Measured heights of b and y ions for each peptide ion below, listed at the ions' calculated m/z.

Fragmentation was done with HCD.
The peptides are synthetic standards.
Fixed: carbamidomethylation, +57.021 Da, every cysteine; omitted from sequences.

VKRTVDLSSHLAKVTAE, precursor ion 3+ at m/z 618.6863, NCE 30
- m/z: 148.060 Int.: 100.0 = y1
- m/z: 219.098 Int.: 26.0 = y2
- m/z: 320.145 Int.: 11.0 = y3
- m/z: 350.211 Int.: 5.0 = b6^2+
- m/z: 434.748 Int.: 27.0 = y8^2+
- m/z: 450.269 Int.: 4.0 = b8^2+
- m/z: 478.264 Int.: 10.0 = y9^2+
- m/z: 493.785 Int.: 3.0 = b9^2+
- m/z: 521.780 Int.: 4.0 = y10^2+
- m/z: 547.309 Int.: 9.0 = y5
- m/z: 562.315 Int.: 41.0 = b10^2+
- m/z: 578.322 Int.: 30.0 = y11^2+
- m/z: 654.375 Int.: 27.0 = b12^2+
- m/z: 699.415 Int.: 45.0 = b6
- m/z: 718.423 Int.: 26.0 = b13^2+
- m/z: 731.430 Int.: 26.0 = y7
- m/z: 767.957 Int.: 23.0 = b14^2+
- m/z: 818.481 Int.: 25.0 = b15^2+
- m/z: 853.999 Int.: 12.0 = b16^2+
- m/z: 868.489 Int.: 7.0 = y8
- m/z: 899.531 Int.: 9.0 = b8
- m/z: 986.563 Int.: 13.0 = b9
- m/z: 1123.622 Int.: 5.0 = b10

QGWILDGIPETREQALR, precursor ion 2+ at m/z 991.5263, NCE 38
- m/z: 175.119 Int.: 28.0 = y1
- m/z: 186.087 Int.: 12.0 = b2
- m/z: 288.203 Int.: 3.0 = y2
- m/z: 359.240 Int.: 3.0 = y3
- m/z: 372.167 Int.: 36.0 = b3
- m/z: 485.251 Int.: 6.0 = b4
- m/z: 487.299 Int.: 10.0 = y4
- m/z: 550.296 Int.: 15.0 = y9^2+
- m/z: 598.335 Int.: 4.0 = b5
- m/z: 616.341 Int.: 7.0 = y5
- m/z: 635.349 Int.: 100.0 = y11^2+
- m/z: 692.863 Int.: 2.0 = y12^2+
- m/z: 805.947 Int.: 2.0 = y14^2+
- m/z: 873.490 Int.: 5.0 = y7
- m/z: 883.467 Int.: 2.0 = b8
- m/z: 898.986 Int.: 2.0 = y15^2+
- m/z: 927.497 Int.: 2.0 = y16^2+
- m/z: 1099.585 Int.: 6.0 = y9
- m/z: 1269.691 Int.: 5.0 = y11

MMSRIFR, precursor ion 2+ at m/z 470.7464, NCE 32
- m/z: 175.119 Int.: 100.0 = y1
- m/z: 263.088 Int.: 23.9 = b2
- m/z: 322.187 Int.: 16.4 = y2
- m/z: 339.706 Int.: 16.4 = y5^2+
- m/z: 405.226 Int.: 13.4 = y6^2+
- m/z: 435.271 Int.: 26.9 = y3
- m/z: 506.221 Int.: 23.9 = b4
- m/z: 619.305 Int.: 11.9 = b5
- m/z: 678.405 Int.: 10.4 = y5
- m/z: 766.374 Int.: 32.8 = b6
- m/z: 809.445 Int.: 7.5 = y6

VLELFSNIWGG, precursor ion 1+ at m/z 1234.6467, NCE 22
- m/z: 319.140 Int.: 3.0 = y3
- m/z: 342.202 Int.: 1.0 = b3
- m/z: 455.286 Int.: 3.0 = b4
- m/z: 546.267 Int.: 2.0 = y5
- m/z: 602.355 Int.: 7.0 = b5
- m/z: 633.299 Int.: 6.0 = y6
- m/z: 689.387 Int.: 5.0 = b6
- m/z: 780.367 Int.: 6.0 = y7
- m/z: 803.430 Int.: 23.0 = b7
- m/z: 893.452 Int.: 5.0 = y8
- m/z: 916.514 Int.: 100.0 = b8
- m/z: 1022.494 Int.: 2.0 = y9
- m/z: 1102.593 Int.: 43.0 = b9
- m/z: 1159.615 Int.: 15.0 = b10

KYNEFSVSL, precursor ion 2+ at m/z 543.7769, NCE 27
- m/z: 132.102 Int.: 31.0 = y1
- m/z: 219.134 Int.: 100.0 = y2
- m/z: 318.202 Int.: 3.0 = y3
- m/z: 385.179 Int.: 3.0 = b6^2+
- m/z: 405.234 Int.: 2.0 = y4
- m/z: 406.208 Int.: 1.0 = b3
- m/z: 478.230 Int.: 8.0 = b8^2+
- m/z: 535.251 Int.: 6.0 = b4
- m/z: 552.303 Int.: 2.0 = y5
- m/z: 682.320 Int.: 11.0 = b5
- m/z: 769.352 Int.: 24.0 = b6
- m/z: 868.420 Int.: 73.0 = b7
- m/z: 955.452 Int.: 26.0 = b8

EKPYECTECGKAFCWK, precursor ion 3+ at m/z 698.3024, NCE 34
- m/z: 147.113 Int.: 66.7 = y1
- m/z: 258.145 Int.: 14.3 = b2
- m/z: 333.192 Int.: 83.3 = y2
- m/z: 493.223 Int.: 64.3 = y3
- m/z: 528.741 Int.: 11.9 = y8^2+
- m/z: 593.263 Int.: 7.1 = y9^2+
- m/z: 640.291 Int.: 54.8 = y4
- m/z: 643.786 Int.: 14.3 = y10^2+
- m/z: 647.304 Int.: 7.1 = b5
- m/z: 711.328 Int.: 78.6 = y5
- m/z: 723.802 Int.: 42.8 = y11^2+
- m/z: 788.323 Int.: 66.7 = y12^2+
- m/z: 807.334 Int.: 9.5 = b6
- m/z: 839.423 Int.: 14.3 = y6
- m/z: 869.855 Int.: 50.0 = y13^2+
- m/z: 896.445 Int.: 57.1 = y7
- m/z: 918.381 Int.: 100.0 = y14^2+
- m/z: 1056.475 Int.: 57.1 = y8
- m/z: 1185.518 Int.: 35.7 = y9
- m/z: 1286.566 Int.: 31.0 = y10
- m/z: 1446.596 Int.: 19.0 = y11
- m/z: 1575.639 Int.: 14.3 = y12

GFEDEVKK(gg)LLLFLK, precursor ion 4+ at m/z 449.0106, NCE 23
- m/z: 147.113 Int.: 8.0 = y1
- m/z: 204.136 Int.: 4.0 = y3^2+
- m/z: 205.097 Int.: 54.0 = b2
- m/z: 260.197 Int.: 10.0 = y2
- m/z: 260.678 Int.: 5.0 = y4^2+
- m/z: 317.220 Int.: 4.0 = y5^2+
- m/z: 334.140 Int.: 5.0 = b3
- m/z: 387.536 Int.: 2.0 = b9^3+
- m/z: 405.944 Int.: 10.0 = y9^3+
- m/z: 407.265 Int.: 43.0 = y3
- m/z: 425.231 Int.: 11.0 = b10^3+
- m/z: 449.167 Int.: 4.0 = b4
- m/z: 462.926 Int.: 3.0 = b11^3+
- m/z: 487.301 Int.: 17.0 = y11^3+
- m/z: 494.831 Int.: 7.0 = y7^2+
- m/z: 520.349 Int.: 82.0 = y4
- m/z: 530.315 Int.: 100.0 = y12^3+
- m/z: 558.879 Int.: 25.0 = y8^2+
- m/z: 578.209 Int.: 7.0 = b5
- m/z: 579.338 Int.: 11.0 = y13^3+
- m/z: 580.801 Int.: 4.0 = b9^2+
- m/z: 608.413 Int.: 21.0 = y9^2+
- m/z: 633.433 Int.: 41.0 = y5
- m/z: 637.343 Int.: 6.0 = b10^2+
- m/z: 672.934 Int.: 13.0 = y10^2+
- m/z: 677.278 Int.: 3.0 = b6
- m/z: 693.885 Int.: 3.0 = b11^2+
- m/z: 730.448 Int.: 14.0 = y11^2+
- m/z: 746.517 Int.: 8.0 = y6
- m/z: 767.419 Int.: 3.0 = b12^2+

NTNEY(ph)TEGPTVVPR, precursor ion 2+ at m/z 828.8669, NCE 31
- m/z: 175.119 Int.: 19.0 = y1
- m/z: 216.098 Int.: 39.0 = b2
- m/z: 272.172 Int.: 100.0 = y2
- m/z: 330.141 Int.: 5.0 = b3
- m/z: 371.240 Int.: 81.0 = y3
- m/z: 459.183 Int.: 9.0 = b4
- m/z: 470.309 Int.: 4.0 = y4
- m/z: 571.356 Int.: 3.0 = y5
- m/z: 668.409 Int.: 33.0 = y6
- m/z: 725.430 Int.: 72.0 = y7
- m/z: 854.473 Int.: 27.0 = y8
- m/z: 955.521 Int.: 54.0 = y9
- m/z: 1198.550 Int.: 37.0 = y10
- m/z: 1327.593 Int.: 15.0 = y11
- m/z: 1441.636 Int.: 10.0 = y12

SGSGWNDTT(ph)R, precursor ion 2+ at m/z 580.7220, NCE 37
- m/z: 145.061 Int.: 100.0 = b2
- m/z: 175.119 Int.: 64.0 = y1
- m/z: 232.093 Int.: 25.0 = b3
- m/z: 289.114 Int.: 7.0 = b4
- m/z: 457.181 Int.: 22.0 = y3
- m/z: 572.208 Int.: 26.0 = y4
- m/z: 686.250 Int.: 68.0 = y5
- m/z: 872.330 Int.: 16.0 = y6
- m/z: 929.351 Int.: 22.0 = y7

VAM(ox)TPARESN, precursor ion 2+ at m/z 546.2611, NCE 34
- m/z: 171.113 Int.: 18.0 = b2
- m/z: 318.148 Int.: 6.0 = b3
- m/z: 387.691 Int.: 5.0 = y7^2+
- m/z: 461.208 Int.: 5.0 = y8^2+
- m/z: 673.326 Int.: 2.0 = y6
- m/z: 774.374 Int.: 100.0 = y7
- m/z: 921.409 Int.: 9.0 = y8
- m/z: 992.447 Int.: 4.0 = y9

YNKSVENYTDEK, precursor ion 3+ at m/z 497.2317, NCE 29
- m/z: 136.074 Int.: 100.0 = imm. Y
- m/z: 147.113 Int.: 29.0 = y1
- m/z: 276.155 Int.: 42.0 = y2
- m/z: 278.114 Int.: 3.0 = b2
- m/z: 328.150 Int.: 8.0 = y5^2+
- m/z: 385.172 Int.: 3.0 = y6^2+
- m/z: 391.182 Int.: 39.0 = y3
- m/z: 406.208 Int.: 17.0 = b3
- m/z: 492.230 Int.: 94.0 = y4
- m/z: 493.241 Int.: 30.0 = b4
- m/z: 592.309 Int.: 25.0 = b5
- m/z: 655.293 Int.: 56.0 = y5
- m/z: 721.352 Int.: 24.0 = b6
- m/z: 769.336 Int.: 40.0 = y6
- m/z: 835.394 Int.: 25.0 = b7
- m/z: 898.379 Int.: 9.0 = y7

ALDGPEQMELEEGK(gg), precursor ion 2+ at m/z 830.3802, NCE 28
- m/z: 185.128 Int.: 32.0 = b2
- m/z: 261.156 Int.: 48.0 = y1
- m/z: 300.155 Int.: 21.0 = b3
- m/z: 318.177 Int.: 100.0 = y2
- m/z: 357.177 Int.: 9.0 = b4
- m/z: 447.220 Int.: 39.0 = y3
- m/z: 454.230 Int.: 1.0 = b5
- m/z: 576.262 Int.: 34.0 = y4
- m/z: 583.272 Int.: 7.0 = b6
- m/z: 652.295 Int.: 24.0 = y10^2+
- m/z: 680.806 Int.: 17.0 = y11^2+
- m/z: 689.346 Int.: 34.0 = y5
- m/z: 711.331 Int.: 13.0 = b7
- m/z: 738.320 Int.: 13.0 = y12^2+
- m/z: 794.862 Int.: 4.0 = y13^2+
- m/z: 818.389 Int.: 26.0 = y6
- m/z: 842.371 Int.: 10.0 = b8
- m/z: 949.430 Int.: 33.0 = y7
- m/z: 971.414 Int.: 12.0 = b9
- m/z: 1077.488 Int.: 10.0 = y8
- m/z: 1084.498 Int.: 7.0 = b10
- m/z: 1206.531 Int.: 5.0 = y9
- m/z: 1213.541 Int.: 7.0 = b11
- m/z: 1303.583 Int.: 23.0 = y10
- m/z: 1342.583 Int.: 6.0 = b12
- m/z: 1360.605 Int.: 20.0 = y11
- m/z: 1399.605 Int.: 2.0 = b13
- m/z: 1475.632 Int.: 16.0 = y12

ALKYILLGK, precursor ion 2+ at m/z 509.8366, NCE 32
- m/z: 147.113 Int.: 16.0 = y1
- m/z: 185.128 Int.: 17.0 = b2
- m/z: 204.134 Int.: 51.0 = y2
- m/z: 313.223 Int.: 5.0 = b3
- m/z: 317.218 Int.: 34.0 = y3
- m/z: 417.776 Int.: 72.0 = y7^2+
- m/z: 430.302 Int.: 30.0 = y4
- m/z: 474.318 Int.: 20.0 = y8^2+
- m/z: 476.287 Int.: 15.0 = b4
- m/z: 543.386 Int.: 34.0 = y5
- m/z: 589.371 Int.: 11.0 = b5
- m/z: 702.455 Int.: 13.0 = b6
- m/z: 706.450 Int.: 100.0 = y6
- m/z: 815.539 Int.: 6.0 = b7
- m/z: 834.545 Int.: 62.0 = y7
- m/z: 872.560 Int.: 2.0 = b8
- m/z: 947.629 Int.: 2.0 = y8